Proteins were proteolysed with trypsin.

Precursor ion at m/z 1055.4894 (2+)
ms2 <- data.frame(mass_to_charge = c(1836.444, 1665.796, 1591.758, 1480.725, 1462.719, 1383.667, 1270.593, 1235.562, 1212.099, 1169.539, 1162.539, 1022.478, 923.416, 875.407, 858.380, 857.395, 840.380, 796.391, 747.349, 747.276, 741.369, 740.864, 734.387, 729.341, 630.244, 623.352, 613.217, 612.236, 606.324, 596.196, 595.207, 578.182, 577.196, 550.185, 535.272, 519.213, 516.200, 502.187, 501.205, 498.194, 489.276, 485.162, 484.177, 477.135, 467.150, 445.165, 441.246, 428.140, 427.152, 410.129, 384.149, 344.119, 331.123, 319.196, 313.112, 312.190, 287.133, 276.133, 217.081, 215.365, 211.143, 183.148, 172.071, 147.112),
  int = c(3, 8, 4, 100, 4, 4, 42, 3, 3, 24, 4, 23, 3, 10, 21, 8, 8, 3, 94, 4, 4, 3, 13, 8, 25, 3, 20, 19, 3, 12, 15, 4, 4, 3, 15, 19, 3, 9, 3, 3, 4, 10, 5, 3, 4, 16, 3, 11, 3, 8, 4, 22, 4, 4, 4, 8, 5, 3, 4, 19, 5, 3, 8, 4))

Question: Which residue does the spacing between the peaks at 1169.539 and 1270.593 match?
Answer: The residue matching the gap of 101.054 is threonine (T), residue mass 101.048.

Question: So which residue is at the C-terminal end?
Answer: It is lysine (K).

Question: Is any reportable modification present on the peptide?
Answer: The answer is no.

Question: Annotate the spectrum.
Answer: 147.112 [y1], 319.196 [y3], 535.272 [y5], 747.349 [y7], 875.407 [y8], 1022.478 [y9], 1169.539 [y10], 1270.593 [y11], 1383.667 [y12], 1480.725 [y13], 740.864 [y13²⁺], 1665.796 [y15], 172.071 [b2], 344.119 [b4], 445.165 [b5], 502.187 [b6], 630.244 [b7], 840.380 [b9], 1235.562 [b12], 729.341 [y7-H2O], 857.395 [y8-H2O], 858.380 [y8-NH3], 1462.719 [y13-H2O], 1591.758 [y14-NH3], 427.152 [b5-H2O], 428.140 [b5-NH3], 484.177 [b6-H2O], 485.162 [b6-NH3], 612.236 [b7-H2O], 613.217 [b7-NH3], 923.416 [b10-H2O], 183.148 [internal-PI-CO], 211.143 [internal-PI], 217.081 [internal-DT], 276.133 [internal-FQ], 287.133 [internal-TGQ], 312.190 [internal-PIT], 331.123 [internal-GGDT], 606.324 [internal-PITFF], 734.387 [internal-PITFFQ], 741.369 [y13²⁺+i]

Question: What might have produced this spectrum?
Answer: {"NGGDTGQPITFFQPDSETAK": 0.99}

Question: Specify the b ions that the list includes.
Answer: b2, b4, b5, b6, b7, b9 and b12.